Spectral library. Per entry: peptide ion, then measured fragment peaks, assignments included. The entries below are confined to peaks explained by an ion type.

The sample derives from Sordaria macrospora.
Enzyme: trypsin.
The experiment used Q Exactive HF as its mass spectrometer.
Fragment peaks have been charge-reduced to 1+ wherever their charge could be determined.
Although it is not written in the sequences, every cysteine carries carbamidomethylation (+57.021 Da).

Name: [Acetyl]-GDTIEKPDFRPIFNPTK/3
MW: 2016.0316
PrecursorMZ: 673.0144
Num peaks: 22
147.113 15 y1
187.144 15 internal TI-CO
215.067 8 b2
215.139 17 internal TI
243.134 8 internal IE
288.119 15 a3
298.103 40 b3-H2O
316.114 45 b3
345.214 22 y3
383.189 7 b7-H2O^2+
411.187 21 b4-H2O
429.197 17 b4
779.905 7 b13^2+
816.462 10 y7
851.476 9 y14^2+
898.416 28 b8
1119.634 100 y9
1331.715 56 y11
1459.812 31 y12
1570.827 10 y13-H2O
1588.852 45 y13
1672.835 47 b14
ID confidence: near certain

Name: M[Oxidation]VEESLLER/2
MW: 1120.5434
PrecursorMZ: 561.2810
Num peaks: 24
84.046 2 imm E-H2O
86.097 26 imm L/I
102.056 2 imm E
175.119 29 y1
183.113 8 b2-CH4SO
199.181 10 internal LL-CO
201.123 3 internal SL
215.140 4 internal LE-CO
219.117 87 a2
227.176 4 internal LL
243.135 4 internal LE
247.110 18 b2
304.161 4 y2
376.153 13 b3
400.221 3 y3-NH3
417.248 9 y3
441.197 3 b4-CH4SO
530.328 4 y4
617.364 25 y5
728.386 4 y6-H2O
746.405 37 y6
857.429 10 y7-H2O
875.447 100 y7
974.515 13 y8
ID confidence: near certain

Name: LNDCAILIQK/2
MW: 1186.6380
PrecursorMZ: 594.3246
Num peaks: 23
84.045 11 imm Q-NH3
84.082 19 imm K-NH3
86.097 100 imm L/I
101.071 13 imm Q
129.103 34 y1-H2O
130.086 14 y1-NH3
147.113 24 y1
200.140 9 a2
211.109 12 b2-NH3
228.135 23 b2
257.162 11 y2-H2O
258.143 18 y2-NH3
275.171 24 y2
343.161 9 b3
345.161 4 internal CAI
388.256 18 y3
460.188 8 internal DCAI
501.342 22 y4
614.429 8 y5
685.464 11 y6
845.500 14 y7
960.522 27 y8
1074.564 8 y9
ID confidence: near certain

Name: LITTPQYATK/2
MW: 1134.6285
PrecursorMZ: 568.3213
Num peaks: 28
84.045 3 imm Q-NH3
84.082 5 imm K-NH3
86.097 89 imm L/I
101.072 7 imm Q
129.103 9 y1-H2O
130.087 8 y1-NH3
136.076 11 imm Y
147.113 6 y1
185.093 8 internal TT-H2O
197.130 5 internal IT-H2O
199.181 100 a2
203.103 3 internal TT
215.140 14 internal IT
226.119 13 internal PQ
227.176 26 b2
248.162 3 y2
310.213 5 b3-H2O
319.199 5 y3
389.183 12 internal PQY
411.261 3 b4-H2O
460.218 13 internal PQYA
482.263 14 y4
561.269 3 internal PQYAT
610.316 2 y5
689.359 3 y6-H2O
707.374 75 y6
808.423 11 y7
909.470 56 y8
ID confidence: near certain

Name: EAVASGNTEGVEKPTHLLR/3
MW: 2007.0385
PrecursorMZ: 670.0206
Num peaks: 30
143.118 6 internal AV-CO
159.077 3 internal AS
171.113 5 internal AV
173.092 27 a2
175.119 11 y1
183.077 13 b2-H2O
201.088 37 b2
240.134 6 internal EK-H2O
258.145 4 internal EK
259.104 5 internal SGN
282.145 25 b3-H2O
288.203 5 y2
300.155 9 b3
353.184 6 b4-H2O
401.288 4 y3
639.866 10 y11^2+
736.449 67 y6
767.404 4 y14-NH3^2+
864.542 25 y7
993.588 39 y8
1092.659 9 y9
1149.679 37 y10
1278.721 9 y11
1379.767 14 y12
1493.804 8 y13
1550.832 38 y14
1637.864 100 y15
1691.874 17 y16-NH3
1708.899 98 y16
1807.960 25 y17
ID confidence: near certain